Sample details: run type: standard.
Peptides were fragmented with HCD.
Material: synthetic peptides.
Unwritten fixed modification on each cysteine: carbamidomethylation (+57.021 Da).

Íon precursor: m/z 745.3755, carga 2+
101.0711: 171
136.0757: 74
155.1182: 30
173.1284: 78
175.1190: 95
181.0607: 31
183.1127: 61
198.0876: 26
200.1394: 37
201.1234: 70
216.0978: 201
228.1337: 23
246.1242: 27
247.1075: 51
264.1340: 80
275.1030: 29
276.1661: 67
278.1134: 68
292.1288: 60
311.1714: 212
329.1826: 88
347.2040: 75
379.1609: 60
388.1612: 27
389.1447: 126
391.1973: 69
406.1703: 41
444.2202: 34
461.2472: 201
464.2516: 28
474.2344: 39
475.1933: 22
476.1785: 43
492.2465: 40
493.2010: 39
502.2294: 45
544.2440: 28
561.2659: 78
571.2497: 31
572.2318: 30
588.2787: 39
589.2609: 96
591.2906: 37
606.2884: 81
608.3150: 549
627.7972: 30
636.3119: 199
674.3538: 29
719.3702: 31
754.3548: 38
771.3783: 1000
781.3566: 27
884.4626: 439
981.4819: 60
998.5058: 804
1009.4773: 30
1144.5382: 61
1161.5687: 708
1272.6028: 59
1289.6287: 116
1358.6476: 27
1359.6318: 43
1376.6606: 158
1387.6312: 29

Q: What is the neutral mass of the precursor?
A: The expression (m/z − 1.00728) × 2 evaluates to 1488.736 Da.

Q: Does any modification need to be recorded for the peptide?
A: No.

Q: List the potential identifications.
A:
#1 ISQYNLYFNATR - 99%

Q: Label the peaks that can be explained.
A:
  175.1190 y1 +R
  276.1661 y2 +T
  347.2040 y3 +A
  461.2472 y4 +N
  608.3150 y5 +F
  771.3783 y6 +Y
  884.4626 y7 +L
  998.5058 y8 +N
  1161.5687 y9 +Y
  1289.6287 y10 +Q
  1376.6606 y11 +S
  201.1234 b2 +IS
  329.1826 b3 +Q
  492.2465 b4 +Y
  606.2884 b5 +N
  719.3702 b6 +L
  444.2202 y4-17
  591.2906 y5-17
  754.3548 y6-17
  981.4819 y8-17
  1144.5382 y9-17
  1272.6028 y10-17
  636.3119 y10-18(2+)
  1358.6476 y11-18
  1359.6318 y11-17
  183.1127 b2-18
  311.1714 b3-18
  474.2344 b4-18
  588.2787 b5-18
  589.2609 b5-17
  173.1284 a2
  464.2516 a4
  198.0876 SQ-18 internal
  200.1394 NL-28 internal
  216.0978 SQ internal
  228.1337 NL internal
  264.1340 QY-28 internal
  278.1134 YN internal
  292.1288 QY internal
  379.1609 SQY internal
  391.1973 YNL internal
  406.1703 QYN internal
  493.2010 SQYN internal
  101.0711 immonium Q
  136.0757 immonium Y

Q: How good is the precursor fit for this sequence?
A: Compared with the calculated m/z (745.3753), the error amounts to +0.2 ppm.

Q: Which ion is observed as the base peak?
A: m/z: 771.3783 | Ion: y6 | Description: the last 6 residues (YFNATR), charge 1+

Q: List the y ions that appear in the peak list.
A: y1, y2, y3, y4, y5, y6, y7, y8, y9, y10 and y11.